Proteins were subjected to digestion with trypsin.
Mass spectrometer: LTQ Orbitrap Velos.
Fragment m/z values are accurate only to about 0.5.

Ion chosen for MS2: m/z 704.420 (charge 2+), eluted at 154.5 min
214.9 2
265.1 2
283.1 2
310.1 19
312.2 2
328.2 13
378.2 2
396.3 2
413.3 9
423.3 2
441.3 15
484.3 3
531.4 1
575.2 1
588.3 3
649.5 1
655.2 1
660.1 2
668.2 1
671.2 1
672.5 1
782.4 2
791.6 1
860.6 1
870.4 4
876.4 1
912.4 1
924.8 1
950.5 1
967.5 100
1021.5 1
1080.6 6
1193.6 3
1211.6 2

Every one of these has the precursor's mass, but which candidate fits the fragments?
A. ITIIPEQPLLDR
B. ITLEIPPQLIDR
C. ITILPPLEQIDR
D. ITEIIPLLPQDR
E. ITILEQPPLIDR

ITILPPLEQIDR, choice C. Matches among the b and y ions: 8 for A, 4 for B, 10 for C, 2 for D and 7 for E.

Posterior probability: 99%
Peak assignments: 310.1: b3-H2O; 328.2: b3; 413.3: a4; 423.3: b4-H2O; 441.3: b4; 484.3: y8^2; 588.3: y10-H2O^2; 870.4: y7; 967.5: y8; 1080.6: y9; 1193.6: y10